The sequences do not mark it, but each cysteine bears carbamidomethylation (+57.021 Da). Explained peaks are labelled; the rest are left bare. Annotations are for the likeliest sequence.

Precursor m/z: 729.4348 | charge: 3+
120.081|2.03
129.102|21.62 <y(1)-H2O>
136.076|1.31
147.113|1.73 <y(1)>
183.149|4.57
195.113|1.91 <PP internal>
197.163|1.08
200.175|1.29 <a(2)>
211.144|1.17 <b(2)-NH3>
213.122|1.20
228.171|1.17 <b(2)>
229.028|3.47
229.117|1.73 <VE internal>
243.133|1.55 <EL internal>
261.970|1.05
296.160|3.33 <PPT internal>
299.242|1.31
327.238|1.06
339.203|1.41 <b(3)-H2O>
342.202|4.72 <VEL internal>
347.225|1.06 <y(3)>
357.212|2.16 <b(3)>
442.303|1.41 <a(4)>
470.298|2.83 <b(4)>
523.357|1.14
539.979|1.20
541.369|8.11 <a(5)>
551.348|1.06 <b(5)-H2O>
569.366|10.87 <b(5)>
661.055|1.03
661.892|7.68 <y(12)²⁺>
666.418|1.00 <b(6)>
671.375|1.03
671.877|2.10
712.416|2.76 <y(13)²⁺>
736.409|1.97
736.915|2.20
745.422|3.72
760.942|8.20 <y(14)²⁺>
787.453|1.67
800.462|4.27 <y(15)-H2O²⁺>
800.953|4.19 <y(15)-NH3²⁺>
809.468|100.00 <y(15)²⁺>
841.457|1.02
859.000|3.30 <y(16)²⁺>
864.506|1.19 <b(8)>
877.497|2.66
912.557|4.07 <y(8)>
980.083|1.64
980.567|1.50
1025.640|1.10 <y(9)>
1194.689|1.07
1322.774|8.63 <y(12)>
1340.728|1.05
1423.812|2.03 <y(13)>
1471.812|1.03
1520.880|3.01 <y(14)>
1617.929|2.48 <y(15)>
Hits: {"KVELVPPTPAEIPRAIQSLK": "firm"}
Modifications: none
Calculated mass: 2185.2834 Da
Precursor error: -0.4 ppm
Matched intensity: 84%
Bond coverage: 11 of 19
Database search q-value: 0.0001
Protein: ATP synthase F(0) complex subunit g, mitochondrial (ATP5MG, O75964)
Location: 35-54
Species: Homo sapiens
Neutral mass: 2185.283 Da

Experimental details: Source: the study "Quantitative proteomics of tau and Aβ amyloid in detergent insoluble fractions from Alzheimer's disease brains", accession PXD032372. Organism of origin: Homo sapiens. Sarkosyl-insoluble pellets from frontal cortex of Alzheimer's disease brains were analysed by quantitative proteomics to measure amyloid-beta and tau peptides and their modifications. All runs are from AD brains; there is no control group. Recorded for this sample: material: frontal cortex; clinical group: Alzheimer's disease. Digested with Lys-N. Precursors were fragmented using HCD; instrument: Orbitrap Eclipse.